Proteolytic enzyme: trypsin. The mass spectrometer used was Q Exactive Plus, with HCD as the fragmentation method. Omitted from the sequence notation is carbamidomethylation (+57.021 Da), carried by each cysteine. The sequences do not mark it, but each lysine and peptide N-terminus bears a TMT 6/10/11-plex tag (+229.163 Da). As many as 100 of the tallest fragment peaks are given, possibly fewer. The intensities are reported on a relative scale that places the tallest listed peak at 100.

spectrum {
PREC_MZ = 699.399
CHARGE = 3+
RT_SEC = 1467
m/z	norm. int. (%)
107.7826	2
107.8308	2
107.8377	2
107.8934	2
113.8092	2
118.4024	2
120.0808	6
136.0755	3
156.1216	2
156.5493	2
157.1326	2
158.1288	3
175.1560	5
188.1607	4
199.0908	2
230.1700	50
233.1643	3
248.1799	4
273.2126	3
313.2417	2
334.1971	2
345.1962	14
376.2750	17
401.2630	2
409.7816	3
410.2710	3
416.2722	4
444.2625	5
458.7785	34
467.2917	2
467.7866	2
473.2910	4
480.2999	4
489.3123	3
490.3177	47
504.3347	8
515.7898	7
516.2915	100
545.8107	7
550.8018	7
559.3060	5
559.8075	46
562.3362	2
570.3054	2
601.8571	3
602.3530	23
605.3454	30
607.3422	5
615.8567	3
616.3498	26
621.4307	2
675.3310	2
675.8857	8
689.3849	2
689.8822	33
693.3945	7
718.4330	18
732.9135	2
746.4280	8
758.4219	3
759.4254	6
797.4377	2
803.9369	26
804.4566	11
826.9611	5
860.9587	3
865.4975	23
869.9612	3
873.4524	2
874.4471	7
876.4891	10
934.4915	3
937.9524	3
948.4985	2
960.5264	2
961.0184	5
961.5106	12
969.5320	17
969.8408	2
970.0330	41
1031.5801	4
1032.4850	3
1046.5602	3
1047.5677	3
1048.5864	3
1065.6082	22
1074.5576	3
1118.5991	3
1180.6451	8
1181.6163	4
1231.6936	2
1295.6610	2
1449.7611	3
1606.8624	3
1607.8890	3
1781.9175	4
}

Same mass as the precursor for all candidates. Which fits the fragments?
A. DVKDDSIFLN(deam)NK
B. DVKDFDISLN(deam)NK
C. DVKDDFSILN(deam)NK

A, that is, DVKDDSIFLN(deam)NK. How many b and y ions does each candidate match? 25 for A, 17 for B and 20 for C.

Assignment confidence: 0.99
Fragment annotation:
mz,ion
120.0808,imm F
230.1700,tag ion
345.1962,b1
376.2750,y1
401.2630,b3²⁺
416.2722,a2
444.2625,b2
458.7785,b4²⁺
473.2910,y2-NH3
490.3177,y2
516.2915,b5²⁺
550.8018,b6-H2O²⁺
559.8075,b6²⁺
605.3454,y3
607.3422,b7-H2O²⁺
616.3498,b7²⁺
689.8822,b8²⁺
693.3945,precursor-H2O³⁺
718.4330,y4
746.4280,b9²⁺
803.9369,b10²⁺
826.9611,y10²⁺
860.9587,b11²⁺
865.4975,y5
876.4891,y11²⁺
1031.5801,b5
1048.5864,y7-NH3
1065.6082,y7
1118.5991,b6
1180.6451,y8
1231.6936,b7
1295.6610,y9
1606.8624,b10